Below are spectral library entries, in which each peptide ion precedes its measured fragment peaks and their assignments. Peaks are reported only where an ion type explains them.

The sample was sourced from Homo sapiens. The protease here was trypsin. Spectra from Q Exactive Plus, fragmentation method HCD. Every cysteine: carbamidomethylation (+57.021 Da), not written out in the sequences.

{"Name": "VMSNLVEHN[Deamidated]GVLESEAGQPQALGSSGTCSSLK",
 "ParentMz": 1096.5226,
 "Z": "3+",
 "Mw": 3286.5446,
 "peak_mz": [1895.869, 1878.851, 1767.809, 1711.792, 1710.793, 1639.787, 1578.768, 1577.765, 1423.692, 1392.677, 1295.642, 1294.637, 1181.558, 1167.569, 1082.491, 1078.506, 1025.476, 983.445, 948.453, 926.414, 910.439, 908.426, 884.410, 839.381, 820.382, 811.383, 755.859, 752.362, 751.870, 746.858, 696.841, 695.330, 688.331, 545.276, 434.261, 410.238, 297.156, 288.120, 257.125, 231.116, 226.118, 203.121, 198.125, 147.113],
 "ab": [28, 5, 7, 9, 6, 10, 7, 6, 21, 100, 18, 18, 20, 31, 7, 4, 10, 88, 7, 14, 7, 4, 5, 15, 5, 7, 5, 12, 6, 6, 81, 6, 9, 5, 4, 10, 26, 8, 6, 4, 26, 9, 4, 5],
 "ion": ["b18", "b18-NH3", "b17", "b16+i", "b16", "b15", "y16+i", "y16", "b13", "y14", "y13", "b12", "b11", "y12", "b10", "y11-H2O", "b9", "y10", "b18²⁺", "y9", "b8", "y9-H2O", "b17²⁺", "y8", "b15²⁺", "b15-H2O²⁺", "b14²⁺", "y7", "y15-H2O²⁺", "b14-H2O²⁺", "y14²⁺", "y6", "y14-NH3²⁺", "b5", "y4", "PQAL internal", "PQA internal", "SEA internal", "AGQ internal", "b2", "QP internal", "a2", "QP-CO internal", "y1"]}
Match probability: 98%

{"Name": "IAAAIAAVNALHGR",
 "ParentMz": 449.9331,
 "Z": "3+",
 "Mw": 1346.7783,
 "peak_mz": [908.511, 837.470, 766.431, 667.362, 650.335, 617.859, 582.834, 582.334, 553.322, 546.819, 511.300, 482.283, 454.754, 419.239, 398.241, 383.719, 369.198, 334.186, 327.204, 299.209, 256.165, 232.140, 214.118, 185.128, 175.119, 171.113, 157.133, 143.118, 143.082, 115.087, 110.072],
 "ab": [56, 43, 37, 49, 7, 6, 7, 6, 15, 7, 16, 16, 29, 18, 12, 13, 22, 6, 23, 8, 47, 14, 23, 86, 12, 6, 100, 7, 14, 12, 23],
 "ion": ["y9", "y8", "y7", "y6", "y6-NH3", "y13²⁺", "y12²⁺+i", "y12²⁺", "y5", "y11²⁺", "y10²⁺", "y4", "y9²⁺", "y8²⁺", "VNAL internal", "y7²⁺", "y3", "y6²⁺", "b4", "a4", "b3", "y2", "VN internal", "b2", "y1", "AV internal", "a2", "AV-CO internal", "AA internal", "AA-CO internal", "immonium H"]}
Match probability: 99%

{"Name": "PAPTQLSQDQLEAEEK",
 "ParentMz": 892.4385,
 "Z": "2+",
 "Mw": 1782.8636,
 "peak_mz": [1615.781, 1518.723, 1508.722, 1417.681, 1400.654, 1289.620, 1179.612, 1176.542, 1089.504, 1072.478, 1066.525, 961.452, 938.451, 883.432, 846.421, 843.917, 835.408, 823.429, 808.393, 799.882, 799.383, 718.360, 709.345, 700.832, 700.341, 608.340, 605.279, 591.317, 580.343, 527.282, 495.255, 476.234, 440.250, 405.198, 387.188, 367.197, 327.166, 309.155, 276.156, 258.145, 230.113, 199.108, 181.096, 171.113, 169.097, 147.113, 141.102, 130.086, 129.102],
 "ab": [14, 9, 4, 10, 4, 24, 3, 49, 10, 2, 3, 14, 4, 7, 8, 17, 2, 3, 100, 15, 7, 7, 3, 3, 5, 9, 12, 2, 3, 3, 6, 17, 12, 7, 5, 4, 15, 8, 10, 7, 3, 7, 4, 3, 16, 6, 9, 3, 4],
 "ion": ["y14", "y13", "b14", "y12", "y12-NH3", "y11", "b11", "y10", "y9", "y9-NH3", "b10", "y8", "b9", "precursor-H2O²⁺", "y7", "y15²⁺", "y15-NH3²⁺", "b8", "y14²⁺", "y14-NH3²⁺", "y14-H2O²⁺", "y6", "y12²⁺", "y12-NH3²⁺", "y6-H2O", "b6", "y5", "b6-NH3", "a6", "PTQLS internal", "b5", "y4", "PTQL internal", "y3", "y3-H2O", "b4", "PTQ internal", "PTQ-H2O internal", "y2", "y2-H2O", "TQ internal", "PT internal", "PT-H2O internal", "PT-CO internal", "b2", "y1", "a2", "y1-NH3", "y1-H2O"]}
Match probability: 99%

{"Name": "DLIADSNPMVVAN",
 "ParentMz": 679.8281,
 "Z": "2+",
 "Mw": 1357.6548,
 "peak_mz": [957.423, 814.384, 813.393, 729.337, 712.321, 342.201, 328.170, 303.168, 229.119, 204.098, 201.124, 187.071, 133.061],
 "ab": [10, 12, 10, 20, 11, 30, 23, 13, 69, 57, 60, 35, 100],
 "ion": ["b9", "y8-NH3", "y8-H2O", "b7", "b7-NH3", "b3", "PMV internal", "y3", "b2", "y2", "a2", "y2-NH3", "y1"]}
Match probability: 90%

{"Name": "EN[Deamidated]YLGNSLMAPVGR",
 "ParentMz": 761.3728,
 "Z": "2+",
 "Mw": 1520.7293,
 "peak_mz": [1114.604, 1097.569, 1001.518, 984.497, 944.500, 927.469, 830.454, 630.340, 560.237, 503.210, 499.298, 428.261, 408.141, 390.129, 380.145, 279.099, 251.104, 245.075, 232.141, 227.066, 175.119, 136.076],
 "ab": [47, 4, 100, 12, 26, 5, 39, 44, 7, 7, 40, 59, 12, 19, 12, 7, 8, 7, 11, 6, 6, 41],
 "ion": ["y11", "y11-NH3", "y10", "y10-NH3", "y9", "y9-NH3", "y8", "y6", "b5-H2O", "b4-H2O", "y5", "y4", "b3", "b3-H2O", "a3", "N[Deamidated]Y internal", "N[Deamidated]Y-CO internal", "b2", "y2", "b2-H2O", "y1", "immonium Y"]}
Match probability: 98%